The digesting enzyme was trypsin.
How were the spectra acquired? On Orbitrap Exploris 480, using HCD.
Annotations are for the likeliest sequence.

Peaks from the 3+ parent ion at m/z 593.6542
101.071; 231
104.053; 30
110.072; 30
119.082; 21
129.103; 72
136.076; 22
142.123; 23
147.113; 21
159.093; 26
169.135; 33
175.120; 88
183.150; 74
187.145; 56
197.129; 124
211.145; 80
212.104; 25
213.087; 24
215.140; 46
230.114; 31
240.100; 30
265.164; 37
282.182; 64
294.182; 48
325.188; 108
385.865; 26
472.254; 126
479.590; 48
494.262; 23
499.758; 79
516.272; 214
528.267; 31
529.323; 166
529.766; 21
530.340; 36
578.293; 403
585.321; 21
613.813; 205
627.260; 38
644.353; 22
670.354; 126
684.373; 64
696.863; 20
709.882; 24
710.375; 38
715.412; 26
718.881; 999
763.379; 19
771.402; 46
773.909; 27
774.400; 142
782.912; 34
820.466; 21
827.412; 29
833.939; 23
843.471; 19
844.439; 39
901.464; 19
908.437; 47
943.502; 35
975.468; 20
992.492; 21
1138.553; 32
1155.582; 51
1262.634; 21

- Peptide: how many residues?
  16 residues.

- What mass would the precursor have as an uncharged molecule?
  1777.941 Da; that is (m/z − 1.00728) times 3.

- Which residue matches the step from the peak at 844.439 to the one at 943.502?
  The gap amounts to 99.063; the matching residue is valine (V) at residue mass 99.068.

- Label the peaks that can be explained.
  y1 at 175.120; y4 at 529.323; y4++ at 265.164; y5 at 644.353; y7 at 844.439; y8 at 943.502; y8++ at 472.254; y9++ at 529.766; y10 at 1155.582; y10++ at 578.293; y11++ at 613.813; y12++ at 670.354; y13++ at 718.881; y13+++ at 479.590; y14++ at 782.912; b2 at 215.140; y7-NH3 at 827.412; y10-NH3 at 1138.553; y13-H2O++ at 709.882; y13-NH3++ at 710.375; y14-H2O++ at 773.909; y14-NH3++ at 774.400; b2-H2O at 197.129; b3-H2O at 325.188; a2 at 187.145; int PL-CO at 183.150; int PL at 211.145; int TQ-H2O at 212.104; int PD at 213.087; int TQ at 230.114; int PLA at 282.182; int PLAPD at 494.262; imm(Q) at 101.071

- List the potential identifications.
  LTQPLAPDVAEDTPRR [very high]